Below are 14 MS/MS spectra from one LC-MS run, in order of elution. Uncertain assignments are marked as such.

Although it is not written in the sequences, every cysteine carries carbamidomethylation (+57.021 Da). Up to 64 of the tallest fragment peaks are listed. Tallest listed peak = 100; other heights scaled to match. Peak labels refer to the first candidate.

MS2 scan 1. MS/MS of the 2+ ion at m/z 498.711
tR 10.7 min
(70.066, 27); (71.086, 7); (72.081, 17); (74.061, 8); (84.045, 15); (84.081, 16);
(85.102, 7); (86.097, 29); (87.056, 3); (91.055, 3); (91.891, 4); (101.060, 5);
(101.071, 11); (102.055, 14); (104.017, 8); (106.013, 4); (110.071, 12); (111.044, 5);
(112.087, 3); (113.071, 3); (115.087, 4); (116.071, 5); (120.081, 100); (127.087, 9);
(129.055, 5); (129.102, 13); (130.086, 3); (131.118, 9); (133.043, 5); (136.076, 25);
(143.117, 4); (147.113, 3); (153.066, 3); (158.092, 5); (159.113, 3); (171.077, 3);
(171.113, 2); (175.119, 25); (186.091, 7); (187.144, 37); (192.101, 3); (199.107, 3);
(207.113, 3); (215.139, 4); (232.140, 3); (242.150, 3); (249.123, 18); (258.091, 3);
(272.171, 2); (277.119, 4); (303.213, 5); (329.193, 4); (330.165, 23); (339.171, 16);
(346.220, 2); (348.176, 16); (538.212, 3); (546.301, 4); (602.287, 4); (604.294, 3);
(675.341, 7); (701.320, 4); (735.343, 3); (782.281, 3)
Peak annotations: 147.113: y1, 538.212: y4, 782.281: y6, 215.139: b2, 129.102: y1-18, 130.086: y1-17, 74.061: a1, 187.144: a2, 84.045: imm. E-18, 84.081: imm. K-17, 86.097: imm. L/I, 102.055: imm. E, 133.043: imm. C(cam)
Putative peptide: TLEDCCAK, less likely
Precursor neutral mass: 995.407 Da

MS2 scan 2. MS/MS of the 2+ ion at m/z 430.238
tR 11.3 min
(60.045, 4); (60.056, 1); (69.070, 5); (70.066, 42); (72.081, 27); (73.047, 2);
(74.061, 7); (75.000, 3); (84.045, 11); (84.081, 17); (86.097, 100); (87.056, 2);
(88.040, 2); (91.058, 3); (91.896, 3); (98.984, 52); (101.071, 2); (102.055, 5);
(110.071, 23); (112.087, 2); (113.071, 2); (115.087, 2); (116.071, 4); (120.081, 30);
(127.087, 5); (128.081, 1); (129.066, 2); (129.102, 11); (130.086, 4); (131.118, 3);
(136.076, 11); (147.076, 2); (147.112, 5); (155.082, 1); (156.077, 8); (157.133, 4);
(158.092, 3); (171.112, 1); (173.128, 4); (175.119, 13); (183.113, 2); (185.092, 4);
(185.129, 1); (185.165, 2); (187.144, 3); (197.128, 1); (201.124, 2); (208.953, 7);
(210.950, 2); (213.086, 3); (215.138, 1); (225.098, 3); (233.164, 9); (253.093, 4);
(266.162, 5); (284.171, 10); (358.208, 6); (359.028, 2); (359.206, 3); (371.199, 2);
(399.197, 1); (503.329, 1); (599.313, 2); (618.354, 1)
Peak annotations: 147.112: y1, 284.171: y2, 399.197: y3, 599.313: y5, 129.102: y1-18, 130.086: y1-17, 266.162: y2-18, 233.164: a2, 173.128: int TV-28, 183.113: int TV-18, 201.124: int TV, 225.098: int DH-28, 253.093: int DH, 72.081: imm. V, 74.061: imm. T, 84.081: imm. K-17, 86.097: imm. L/I, 88.040: imm. D, 110.071: imm. H, 120.081: imm. F
Putative peptide: IFTVDHK, about even
Precursor neutral mass: 858.461 Da

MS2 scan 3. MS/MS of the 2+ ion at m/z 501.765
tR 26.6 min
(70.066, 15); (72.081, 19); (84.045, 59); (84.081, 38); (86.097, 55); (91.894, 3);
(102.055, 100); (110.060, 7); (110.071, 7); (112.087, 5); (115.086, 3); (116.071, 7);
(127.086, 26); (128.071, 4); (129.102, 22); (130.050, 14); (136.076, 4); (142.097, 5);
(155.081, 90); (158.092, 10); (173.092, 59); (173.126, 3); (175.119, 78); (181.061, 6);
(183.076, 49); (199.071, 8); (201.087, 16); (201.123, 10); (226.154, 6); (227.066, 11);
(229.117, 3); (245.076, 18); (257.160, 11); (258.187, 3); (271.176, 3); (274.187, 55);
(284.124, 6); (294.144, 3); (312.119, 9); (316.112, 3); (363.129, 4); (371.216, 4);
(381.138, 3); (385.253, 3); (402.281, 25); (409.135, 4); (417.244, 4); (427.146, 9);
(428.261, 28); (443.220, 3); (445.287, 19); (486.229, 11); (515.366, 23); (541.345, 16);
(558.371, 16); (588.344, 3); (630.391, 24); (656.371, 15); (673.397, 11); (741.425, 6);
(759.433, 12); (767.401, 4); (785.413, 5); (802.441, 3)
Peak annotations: 175.119: y1, 274.187: y2, 445.287: y3, 558.371: y4, 673.397: y5, 802.441: y6, 201.087: b2, 158.092: y1-17, 257.160: y2-17, 428.261: y3-17, 541.345: y4-17, 271.176: y4-17^2, 656.371: y5-17, 785.413: y6-17, 183.076: b2-18, 312.119: b3-18, 427.146: b4-18, 102.055: a1, 173.092: a2, 201.123: int DL-28, 227.066: int ED-18, 229.117: int DL, 245.076: int ED, 316.112: int AED, 72.081: imm. V, 84.045: imm. E-18, 86.097: imm. L/I, 112.087: imm. R-17
Putative peptide: EAEDLK(carb)VR, highly likely
Molecular formula: C41H71N13O16; Calculated mass: 1001.5142 Da; Intensity explained: 63%; Bond coverage: 6 of 7; Precursor neutral mass: 1001.515 Da

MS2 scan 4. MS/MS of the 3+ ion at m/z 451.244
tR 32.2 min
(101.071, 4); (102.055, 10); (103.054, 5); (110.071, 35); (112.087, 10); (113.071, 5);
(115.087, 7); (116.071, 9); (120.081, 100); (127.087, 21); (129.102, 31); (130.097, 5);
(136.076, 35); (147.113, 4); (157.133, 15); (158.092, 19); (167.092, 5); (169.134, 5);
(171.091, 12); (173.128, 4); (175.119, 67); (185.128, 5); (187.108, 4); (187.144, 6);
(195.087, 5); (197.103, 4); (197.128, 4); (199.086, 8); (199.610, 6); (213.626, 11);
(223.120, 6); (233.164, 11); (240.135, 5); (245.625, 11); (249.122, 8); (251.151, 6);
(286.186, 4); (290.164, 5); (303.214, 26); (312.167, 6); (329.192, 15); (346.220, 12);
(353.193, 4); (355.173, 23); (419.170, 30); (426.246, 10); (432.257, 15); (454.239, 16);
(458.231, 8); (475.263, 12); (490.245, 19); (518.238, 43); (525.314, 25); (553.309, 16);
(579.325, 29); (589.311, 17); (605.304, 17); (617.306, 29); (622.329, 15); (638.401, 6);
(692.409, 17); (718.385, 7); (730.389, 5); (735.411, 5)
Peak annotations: 175.119: y1, 346.220: y2, 475.263: y3, 622.329: y4, 735.411: y5, 419.170: b3, 518.238: b4, 617.306: b5, 730.389: b6, 158.092: y1-17, 329.192: y2-17, 458.231: y3-17, 605.304: y4-17, 718.385: y5-17, 355.173: b3-64, 454.239: b4-64, 553.309: b5-64, 490.245: a4, 589.311: a5, 102.055: imm. E, 112.087: imm. R-17, 120.081: imm. F
Putative peptide: M(ox)RDVVLFEK(carb)R, highly likely
Molecular formula: C58H98N18O17S; Calculated mass: 1350.7078 Da; Intensity explained: 52%; Bond coverage: 7 of 9; Precursor neutral mass: 1350.710 Da

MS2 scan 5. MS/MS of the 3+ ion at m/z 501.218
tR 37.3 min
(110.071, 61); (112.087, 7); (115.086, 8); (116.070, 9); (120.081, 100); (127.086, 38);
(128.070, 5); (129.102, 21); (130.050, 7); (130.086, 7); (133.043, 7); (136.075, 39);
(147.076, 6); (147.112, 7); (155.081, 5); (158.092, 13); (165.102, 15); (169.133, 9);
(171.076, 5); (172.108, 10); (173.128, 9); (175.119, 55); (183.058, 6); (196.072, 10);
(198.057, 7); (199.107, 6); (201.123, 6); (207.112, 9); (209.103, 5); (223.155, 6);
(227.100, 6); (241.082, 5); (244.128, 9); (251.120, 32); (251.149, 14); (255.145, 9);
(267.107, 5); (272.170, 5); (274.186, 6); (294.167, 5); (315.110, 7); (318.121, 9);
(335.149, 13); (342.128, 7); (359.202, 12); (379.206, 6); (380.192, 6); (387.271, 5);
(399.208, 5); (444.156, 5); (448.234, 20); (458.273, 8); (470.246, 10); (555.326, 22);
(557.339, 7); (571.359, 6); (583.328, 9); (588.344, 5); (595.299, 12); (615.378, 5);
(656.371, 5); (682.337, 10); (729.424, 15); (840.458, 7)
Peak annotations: 175.119: y1, 335.149: y2, 448.234: y3, 595.299: y4, 682.337: y5, 172.108: b1, 158.092: y1-17, 318.121: y2-17, 315.110: b2-17, 444.156: b3-17, 112.087: imm. R-17, 120.081: imm. F, 133.043: imm. C(cam)
Putative peptide: (carb)-KCEEETSFICR, about even or K(carb)CEEETSFICR, about even
Precursor neutral mass: 1500.632 Da

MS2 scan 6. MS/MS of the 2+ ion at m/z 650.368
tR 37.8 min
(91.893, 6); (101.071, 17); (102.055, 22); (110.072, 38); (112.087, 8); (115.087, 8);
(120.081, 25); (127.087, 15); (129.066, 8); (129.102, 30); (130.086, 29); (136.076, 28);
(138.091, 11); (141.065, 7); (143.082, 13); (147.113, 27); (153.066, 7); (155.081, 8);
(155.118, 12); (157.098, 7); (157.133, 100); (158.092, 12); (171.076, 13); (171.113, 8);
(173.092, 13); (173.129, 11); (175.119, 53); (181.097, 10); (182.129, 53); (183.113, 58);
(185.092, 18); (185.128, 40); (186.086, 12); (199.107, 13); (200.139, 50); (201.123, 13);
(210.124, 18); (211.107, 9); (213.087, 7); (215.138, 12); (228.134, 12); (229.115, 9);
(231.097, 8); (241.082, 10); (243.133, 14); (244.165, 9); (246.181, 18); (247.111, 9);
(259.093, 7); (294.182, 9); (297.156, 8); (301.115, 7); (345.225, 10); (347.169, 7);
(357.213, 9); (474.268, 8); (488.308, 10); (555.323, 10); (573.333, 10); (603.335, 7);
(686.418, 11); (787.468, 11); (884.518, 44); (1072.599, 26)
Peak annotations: 175.119: y1, 345.225: y3, 474.268: y4, 573.333: y5, 686.418: y6, 787.468: y7, 884.518: y8, 1072.599: y10, 228.134: b2, 158.092: y1-17, 555.323: y5-18, 210.124: b2-18, 211.107: b2-17, 297.156: b3-18, 101.071: a1, 200.139: a2, 102.055: imm. E, 112.087: imm. R-17
Putative peptide: QVSTPTLVEVAR, almost certain
Molecular formula: C56H98N16O19; Calculated mass: 1298.7194 Da; Intensity explained: 30%; Bond coverage: 8 of 11; Precursor neutral mass: 1298.721 Da; Specificity: one end was not made by the enzyme

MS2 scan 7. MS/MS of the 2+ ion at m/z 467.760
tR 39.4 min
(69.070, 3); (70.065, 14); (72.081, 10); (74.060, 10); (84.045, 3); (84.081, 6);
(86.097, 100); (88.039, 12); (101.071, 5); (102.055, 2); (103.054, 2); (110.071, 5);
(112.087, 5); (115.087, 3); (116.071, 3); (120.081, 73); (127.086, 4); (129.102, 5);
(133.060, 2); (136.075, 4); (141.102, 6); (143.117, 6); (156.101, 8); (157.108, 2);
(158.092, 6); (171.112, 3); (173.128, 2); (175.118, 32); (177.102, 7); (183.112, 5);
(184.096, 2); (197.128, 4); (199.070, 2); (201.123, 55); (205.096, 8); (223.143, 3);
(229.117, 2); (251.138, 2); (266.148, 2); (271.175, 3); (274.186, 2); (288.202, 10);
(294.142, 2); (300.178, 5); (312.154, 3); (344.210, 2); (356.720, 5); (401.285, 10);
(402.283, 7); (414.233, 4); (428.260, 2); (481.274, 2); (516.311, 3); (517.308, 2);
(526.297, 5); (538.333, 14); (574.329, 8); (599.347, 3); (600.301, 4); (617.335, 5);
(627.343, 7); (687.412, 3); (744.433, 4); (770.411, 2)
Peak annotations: none
Putative peptide: no reliable match
Precursor neutral mass: 933.505 Da

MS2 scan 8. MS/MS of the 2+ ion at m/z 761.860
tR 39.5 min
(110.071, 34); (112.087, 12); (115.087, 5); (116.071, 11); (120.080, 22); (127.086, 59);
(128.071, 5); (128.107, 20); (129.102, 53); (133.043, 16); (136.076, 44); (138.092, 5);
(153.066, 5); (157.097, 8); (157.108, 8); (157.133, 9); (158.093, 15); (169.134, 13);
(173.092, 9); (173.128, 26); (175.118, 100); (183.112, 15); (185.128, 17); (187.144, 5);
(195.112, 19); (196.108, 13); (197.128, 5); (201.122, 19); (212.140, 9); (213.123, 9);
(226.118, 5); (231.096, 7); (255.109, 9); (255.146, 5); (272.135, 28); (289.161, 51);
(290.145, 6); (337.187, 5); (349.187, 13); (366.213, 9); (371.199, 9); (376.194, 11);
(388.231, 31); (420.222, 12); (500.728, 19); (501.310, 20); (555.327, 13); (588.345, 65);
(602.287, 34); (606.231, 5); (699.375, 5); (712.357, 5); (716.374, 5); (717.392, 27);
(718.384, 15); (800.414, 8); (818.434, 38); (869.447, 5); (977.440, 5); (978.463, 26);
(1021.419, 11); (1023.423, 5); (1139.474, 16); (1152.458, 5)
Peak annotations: 175.118: y1, 289.161: y2, 376.194: y3, 602.287: y5, 157.097: b2, 157.108: y1-18, 158.093: y1-17, 272.135: y2-17, 349.187: y6-18^2, 500.728: b9-17^2, 129.102: a2, 112.087: imm. R-17, 133.043: imm. C(cam)
Putative peptide: VGTKCCTLPESNR as its M+1 isotope, about even
Precursor neutral mass: 1521.705 Da (M+1 peak)

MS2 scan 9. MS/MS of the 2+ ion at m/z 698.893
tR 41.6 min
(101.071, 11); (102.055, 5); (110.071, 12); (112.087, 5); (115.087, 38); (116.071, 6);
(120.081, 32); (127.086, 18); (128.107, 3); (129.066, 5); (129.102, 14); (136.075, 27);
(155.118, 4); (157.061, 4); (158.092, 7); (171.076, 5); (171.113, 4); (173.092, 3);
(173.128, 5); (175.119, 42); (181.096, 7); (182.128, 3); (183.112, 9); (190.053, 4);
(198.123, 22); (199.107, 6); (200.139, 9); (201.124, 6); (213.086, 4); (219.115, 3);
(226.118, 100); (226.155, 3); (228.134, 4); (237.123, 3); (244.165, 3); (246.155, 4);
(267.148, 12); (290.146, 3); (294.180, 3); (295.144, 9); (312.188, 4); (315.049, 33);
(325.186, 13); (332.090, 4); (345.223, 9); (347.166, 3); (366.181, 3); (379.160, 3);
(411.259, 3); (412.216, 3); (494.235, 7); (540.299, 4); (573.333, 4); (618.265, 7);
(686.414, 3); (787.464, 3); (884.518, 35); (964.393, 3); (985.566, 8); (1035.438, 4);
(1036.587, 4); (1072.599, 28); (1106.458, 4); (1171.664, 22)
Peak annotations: 175.119: y1, 246.155: y2, 345.223: y3, 573.333: y5, 686.414: y6, 787.464: y7, 884.518: y8, 985.566: y9, 1072.599: y10, 1171.664: y11, 226.118: b2, 325.186: b3, 412.216: b4, 158.092: y1-17, 198.123: a2, 171.113: int VA, 181.096: int TP-18, 199.107: int TP, 200.139: int QV-28, 228.134: int QV, 294.180: int PTL-18, 312.188: int PTL, 411.259: int PTLV, 540.299: int PTLVE, 101.071: imm. Q, 102.055: imm. E, 112.087: imm. R-17
Putative peptide: PQVSTPTLVEVAR, almost certain
Molecular formula: C61H105N17O20; Calculated mass: 1395.7722 Da; Intensity explained: 54%; Bond coverage: 10 of 12; Precursor neutral mass: 1395.771 Da; Specificity: one end was not made by the enzyme

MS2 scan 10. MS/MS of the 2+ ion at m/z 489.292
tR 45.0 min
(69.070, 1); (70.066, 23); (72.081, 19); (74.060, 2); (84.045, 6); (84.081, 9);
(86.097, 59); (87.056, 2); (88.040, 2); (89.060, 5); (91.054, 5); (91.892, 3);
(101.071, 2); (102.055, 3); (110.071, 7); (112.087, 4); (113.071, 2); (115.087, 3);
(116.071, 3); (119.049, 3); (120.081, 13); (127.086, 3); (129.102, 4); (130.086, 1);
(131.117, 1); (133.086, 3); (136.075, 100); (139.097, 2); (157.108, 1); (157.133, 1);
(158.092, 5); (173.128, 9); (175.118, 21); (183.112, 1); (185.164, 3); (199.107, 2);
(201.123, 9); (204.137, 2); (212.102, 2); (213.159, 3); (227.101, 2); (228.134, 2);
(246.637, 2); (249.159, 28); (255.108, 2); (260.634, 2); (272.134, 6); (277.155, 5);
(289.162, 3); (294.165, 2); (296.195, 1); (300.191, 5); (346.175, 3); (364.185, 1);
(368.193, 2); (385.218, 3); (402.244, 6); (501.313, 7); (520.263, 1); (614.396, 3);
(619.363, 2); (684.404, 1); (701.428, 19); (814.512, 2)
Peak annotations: 175.118: y1, 289.162: y2, 402.244: y3, 501.313: y4, 614.396: y5, 701.428: y6, 814.512: y7, 277.155: b2, 364.185: b3, 157.108: y1-18, 158.092: y1-17, 272.134: y2-17, 385.218: y3-17, 684.404: y6-17, 346.175: b3-18, 249.159: a2, 173.128: int LS-28, 183.112: int LS-18, 185.164: int LV-28, 201.123: int LS, 213.159: int LV, 228.134: int LN, 300.191: int SLV, 72.081: imm. V, 86.097: imm. L/I, 87.056: imm. N, 112.087: imm. R-17, 136.075: imm. Y
Putative peptide: YLSLVLNR, almost certain
Molecular formula: C45H76N12O12; Calculated mass: 976.5706 Da; Intensity explained: 72%; Bond coverage: 7 of 7; Precursor neutral mass: 976.569 Da; Specificity: one end was not made by the enzyme

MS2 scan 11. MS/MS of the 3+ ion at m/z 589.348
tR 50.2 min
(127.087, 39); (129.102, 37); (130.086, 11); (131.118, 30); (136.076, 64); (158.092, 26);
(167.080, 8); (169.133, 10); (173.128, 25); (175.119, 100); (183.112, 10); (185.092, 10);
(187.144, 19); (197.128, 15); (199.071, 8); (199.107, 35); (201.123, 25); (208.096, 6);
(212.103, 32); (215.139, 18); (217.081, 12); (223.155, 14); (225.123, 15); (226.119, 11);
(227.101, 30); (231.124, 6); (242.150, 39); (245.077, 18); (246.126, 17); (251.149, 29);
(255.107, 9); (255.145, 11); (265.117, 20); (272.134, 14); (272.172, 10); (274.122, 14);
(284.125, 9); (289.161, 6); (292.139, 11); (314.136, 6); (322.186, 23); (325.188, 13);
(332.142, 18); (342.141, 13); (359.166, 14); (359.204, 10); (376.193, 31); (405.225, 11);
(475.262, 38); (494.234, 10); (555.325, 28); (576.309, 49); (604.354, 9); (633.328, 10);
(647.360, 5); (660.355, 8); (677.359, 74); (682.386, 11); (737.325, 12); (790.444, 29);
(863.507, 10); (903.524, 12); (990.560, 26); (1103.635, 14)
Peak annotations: 175.119: y1, 289.161: y2, 376.193: y3, 475.262: y4, 576.309: y5, 677.359: y6, 790.444: y7, 903.524: y8, 990.560: y9, 1103.635: y10, 242.150: b2, 863.507: b7, 158.092: y1-17, 272.134: y2-17, 359.166: y3-17, 225.123: b2-17
Putative peptide: LQLK(carb)HLSLLTTVSNR, highly likely
Molecular formula: C77H136N24O23; Calculated mass: 1765.0210 Da; Intensity explained: 38%; Bond coverage: 11 of 14; Precursor neutral mass: 1765.022 Da

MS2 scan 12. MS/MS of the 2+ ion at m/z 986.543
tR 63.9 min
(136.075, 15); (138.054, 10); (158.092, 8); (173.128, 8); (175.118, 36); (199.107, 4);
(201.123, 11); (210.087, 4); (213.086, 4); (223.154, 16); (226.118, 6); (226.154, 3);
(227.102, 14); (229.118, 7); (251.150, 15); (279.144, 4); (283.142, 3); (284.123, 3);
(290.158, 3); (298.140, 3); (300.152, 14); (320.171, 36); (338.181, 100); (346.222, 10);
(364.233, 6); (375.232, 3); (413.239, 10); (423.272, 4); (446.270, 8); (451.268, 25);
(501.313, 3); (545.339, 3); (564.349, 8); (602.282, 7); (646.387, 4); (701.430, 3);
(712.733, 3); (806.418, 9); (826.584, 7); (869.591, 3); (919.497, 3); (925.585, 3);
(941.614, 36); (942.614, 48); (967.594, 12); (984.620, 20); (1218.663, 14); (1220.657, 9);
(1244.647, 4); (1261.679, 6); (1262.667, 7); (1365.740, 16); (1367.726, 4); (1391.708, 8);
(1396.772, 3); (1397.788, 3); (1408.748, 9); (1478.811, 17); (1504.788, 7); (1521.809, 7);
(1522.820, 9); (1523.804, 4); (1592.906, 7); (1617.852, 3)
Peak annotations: 175.118: y1, 375.232: y3, 446.270: y4, 545.339: y5, 646.387: y6, 806.418: y7, 919.497: y8, 1521.809: y13, 201.123: b2, 338.181: b3, 451.268: b4, 564.349: b5, 158.092: y1-17, 1244.647: y11-17, 1391.708: y12-17, 1504.788: y13-17, 320.171: b3-18, 173.128: a2, 423.272: a4, 223.154: int LH-28, 251.150: int LH, 364.233: int LHI, 1522.820: y13 13C
Putative peptide: SLHILFGNK(carb)LCTVASLR, about even
Precursor neutral mass: 1971.071 Da

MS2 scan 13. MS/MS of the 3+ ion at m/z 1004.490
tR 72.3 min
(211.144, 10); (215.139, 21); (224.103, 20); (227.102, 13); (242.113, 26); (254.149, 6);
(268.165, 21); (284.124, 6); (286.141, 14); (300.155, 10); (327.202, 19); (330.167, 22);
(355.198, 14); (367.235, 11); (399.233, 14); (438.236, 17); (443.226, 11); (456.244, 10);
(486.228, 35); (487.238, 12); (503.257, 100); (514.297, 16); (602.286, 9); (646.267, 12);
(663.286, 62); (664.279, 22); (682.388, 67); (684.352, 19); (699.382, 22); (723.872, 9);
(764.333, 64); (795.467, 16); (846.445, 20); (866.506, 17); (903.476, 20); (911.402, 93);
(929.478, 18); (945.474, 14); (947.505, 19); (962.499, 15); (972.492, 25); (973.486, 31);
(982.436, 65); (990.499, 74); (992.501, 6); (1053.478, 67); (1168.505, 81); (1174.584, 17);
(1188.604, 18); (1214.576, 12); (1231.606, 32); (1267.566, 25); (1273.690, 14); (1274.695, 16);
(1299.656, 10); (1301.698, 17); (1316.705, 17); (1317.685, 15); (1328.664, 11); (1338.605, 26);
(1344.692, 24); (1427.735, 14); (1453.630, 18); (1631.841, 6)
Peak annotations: 503.257: y5, 663.286: y6, 764.333: y7, 911.402: y8, 982.436: y9, 1053.478: y10, 1168.505: y11, 1267.566: y12, 1338.605: y13, 1453.630: y14, 399.233: b3, 699.382: b5, 846.445: b6, 903.476: b7, 990.499: b8, 1174.584: b10, 1231.606: b11, 1344.692: b12, 486.228: y5-17, 646.267: y6-17, 443.226: b7-18^2, 972.492: b8-18, 487.238: b8-17^2, 1214.576: b11-17, 1427.735: b13-18, 962.499: a8, 215.139: int IT, 224.103: int GSP-18, 242.113: int GSP, 286.141: int DAV, 300.155: int LDA, 330.167: int TLD, 355.198: int PSGI, 456.244: int PSGIT
Putative peptide: RLEK(carb)EFGSPSGITLDAVDAAFTCPGSSR, highly likely
Molecular formula: C128H203N37O45S; Calculated mass: 3010.4454 Da; Intensity explained: 69%; Bond coverage: 18 of 27; Precursor neutral mass: 3010.448 Da

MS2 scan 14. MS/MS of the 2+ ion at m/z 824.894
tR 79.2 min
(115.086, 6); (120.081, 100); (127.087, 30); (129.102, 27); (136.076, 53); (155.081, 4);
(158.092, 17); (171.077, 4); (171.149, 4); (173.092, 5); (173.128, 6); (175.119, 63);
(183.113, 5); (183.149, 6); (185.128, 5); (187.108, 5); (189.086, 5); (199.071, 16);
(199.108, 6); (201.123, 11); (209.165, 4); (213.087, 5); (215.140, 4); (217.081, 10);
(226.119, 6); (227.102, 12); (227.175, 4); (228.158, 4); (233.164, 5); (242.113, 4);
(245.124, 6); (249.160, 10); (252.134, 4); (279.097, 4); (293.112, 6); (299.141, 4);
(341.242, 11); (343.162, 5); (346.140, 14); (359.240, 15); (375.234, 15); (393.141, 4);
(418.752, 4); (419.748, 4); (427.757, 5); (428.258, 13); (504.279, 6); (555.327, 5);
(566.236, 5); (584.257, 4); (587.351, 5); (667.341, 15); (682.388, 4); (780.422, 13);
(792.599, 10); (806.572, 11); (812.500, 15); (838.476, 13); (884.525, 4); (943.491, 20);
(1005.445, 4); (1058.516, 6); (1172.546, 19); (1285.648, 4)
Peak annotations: 175.119: y1, 375.234: y3, 504.279: y4, 667.341: y5, 780.422: y6, 943.491: y7, 1058.516: y8, 1172.546: y9, 1285.648: y10, 217.081: b2, 158.092: y1-17, 245.124: y2-17, 199.071: b2-18, 346.140: b3-18, 189.086: a2, 173.128: int IS-28, 183.113: int IS-18, 201.123: int IS, 279.097: int N(deam)Y, 293.112: int YE, 343.162: int LNN(deam), 393.141: int NN(deam)Y, 120.081: imm. F, 136.076: imm. Y
Putative peptide: ESFLNN(deam)YIYEISR, highly likely
Molecular formula: C75H109N17O25; Calculated mass: 1647.7781 Da; Intensity explained: 58%; Bond coverage: 10 of 12; Precursor neutral mass: 1647.773 Da

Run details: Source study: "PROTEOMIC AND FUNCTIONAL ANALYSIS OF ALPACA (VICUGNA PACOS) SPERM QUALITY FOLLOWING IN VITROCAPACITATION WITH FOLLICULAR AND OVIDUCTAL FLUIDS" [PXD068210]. Species: Vicugna pacos. The study asks how follicular fluid and oviductal fluid from the peri-ovulatory female tract shape alpaca sperm capacitation. Pooled sperm were incubated in Fert-TALP alone or with 20% follicular or oviductal fluid, and sperm function and proteomes were compared. The fluids themselves were also profiled. The runs here are duplicate injections of pooled follicular fluid. Sample conditions: material: follicular fluid; time: preovulatory (7-9 mm follicles). Proteolysis: trypsin. The peptide ions were fragmented by HCD; the mass spectrometer was Q Exactive.